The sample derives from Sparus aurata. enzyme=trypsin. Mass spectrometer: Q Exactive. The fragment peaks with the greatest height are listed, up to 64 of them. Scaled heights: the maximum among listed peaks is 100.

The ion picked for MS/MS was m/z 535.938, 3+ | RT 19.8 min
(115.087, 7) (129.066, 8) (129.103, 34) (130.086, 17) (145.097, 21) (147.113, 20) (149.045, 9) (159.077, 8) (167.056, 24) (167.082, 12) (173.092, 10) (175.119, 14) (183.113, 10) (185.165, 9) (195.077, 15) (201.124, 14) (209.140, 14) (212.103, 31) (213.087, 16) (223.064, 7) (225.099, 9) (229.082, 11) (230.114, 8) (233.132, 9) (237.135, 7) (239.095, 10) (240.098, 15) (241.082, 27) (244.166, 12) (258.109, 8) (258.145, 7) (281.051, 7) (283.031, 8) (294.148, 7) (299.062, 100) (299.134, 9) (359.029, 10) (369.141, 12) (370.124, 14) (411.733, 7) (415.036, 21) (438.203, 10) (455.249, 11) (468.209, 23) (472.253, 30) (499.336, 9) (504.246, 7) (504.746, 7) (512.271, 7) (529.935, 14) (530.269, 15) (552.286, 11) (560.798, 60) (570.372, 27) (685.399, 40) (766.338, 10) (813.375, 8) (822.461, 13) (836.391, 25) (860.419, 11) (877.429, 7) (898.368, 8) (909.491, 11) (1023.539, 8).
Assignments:
ion	m/z
y1 +K	147.113
y2 +P	244.166
y4 +VR	499.336
y5 +A	570.372
y6 +D	685.399
y7 +H	822.461
y7++	411.733
y8 +S	909.491
y8++	455.249
y9 +N	1023.539
y9++	512.271
y10++ +P	560.798
b2 +QE	258.109
y1-H2O	129.103
y1-NH3	130.086
y10-NH3++	552.286
b2-H2O	240.098
b2-NH3	241.082
b3-H2O	369.141
b3-NH3	370.124
b4-H2O	468.209
b7-H2O	766.338
a2	230.114
p-H2O+++	529.935
internal-PN	212.103
internal-SH	225.099
internal-PNS	299.134
p-H2O+++ M+1	530.269
Top candidate: QEEVPNSHDAVRPK (prob. 0.99)
Mods: none; Elemental formula: C67H108N22O24; Share of listed intensity explained: 49%; Backbone bonds with an ion: 10 of 13; Protein match: ASPSCR1 tether for SLC2A4, UBX domain containing (aspscr1, A0A671TLF3); Position in protein: 249-262; Taxon: Sparus aurata; Measured neutral mass: 1604.792 Da